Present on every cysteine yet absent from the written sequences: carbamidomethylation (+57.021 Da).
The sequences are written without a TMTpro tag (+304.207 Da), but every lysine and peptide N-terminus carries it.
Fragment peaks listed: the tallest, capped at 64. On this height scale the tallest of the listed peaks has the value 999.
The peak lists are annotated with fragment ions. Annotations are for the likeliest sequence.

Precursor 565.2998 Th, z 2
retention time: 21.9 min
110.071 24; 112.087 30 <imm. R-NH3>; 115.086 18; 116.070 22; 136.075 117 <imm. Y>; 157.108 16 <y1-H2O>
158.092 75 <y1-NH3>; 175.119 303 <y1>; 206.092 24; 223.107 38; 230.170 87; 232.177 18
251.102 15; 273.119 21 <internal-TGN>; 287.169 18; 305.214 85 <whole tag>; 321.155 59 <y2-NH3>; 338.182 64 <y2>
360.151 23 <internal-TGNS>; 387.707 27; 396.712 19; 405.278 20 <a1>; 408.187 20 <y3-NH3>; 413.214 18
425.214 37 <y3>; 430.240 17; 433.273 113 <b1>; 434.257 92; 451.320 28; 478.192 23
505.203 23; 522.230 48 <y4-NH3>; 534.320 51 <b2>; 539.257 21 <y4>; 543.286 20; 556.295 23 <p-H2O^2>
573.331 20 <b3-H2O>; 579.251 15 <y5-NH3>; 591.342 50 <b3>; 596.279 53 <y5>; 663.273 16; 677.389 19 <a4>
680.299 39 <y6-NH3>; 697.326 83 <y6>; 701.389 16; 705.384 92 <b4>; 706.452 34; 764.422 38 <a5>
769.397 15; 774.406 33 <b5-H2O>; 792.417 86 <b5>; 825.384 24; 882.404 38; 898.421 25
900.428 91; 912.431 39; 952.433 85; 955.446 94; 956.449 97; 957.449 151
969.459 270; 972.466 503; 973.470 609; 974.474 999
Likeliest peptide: QTGNSYR
How sure: 99%
Alternatives: nothing close
Precursor mass error: +0.2 ppm | Matched intensity: 31% | Backbone bonds with an ion: 6 of 6 | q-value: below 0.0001 | Protein match: Protein mono-ADP-ribosyltransferase PARP3 (Parp3, Q3ULW8) | Location: 345-351 | Protein's organism: Mus musculus | Precursor neutral mass: 1128.585 Da

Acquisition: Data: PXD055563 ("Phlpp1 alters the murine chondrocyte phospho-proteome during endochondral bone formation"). Organism: Mus musculus. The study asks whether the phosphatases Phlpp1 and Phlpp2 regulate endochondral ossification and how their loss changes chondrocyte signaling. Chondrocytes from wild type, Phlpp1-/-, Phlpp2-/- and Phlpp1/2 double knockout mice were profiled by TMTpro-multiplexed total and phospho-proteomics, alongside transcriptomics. The sample: material: chondrocytes; extract: total protein (unenriched); fraction: 06. Proteins were subjected to digestion with trypsin. The spectra were recorded on Orbitrap Fusion Lumos.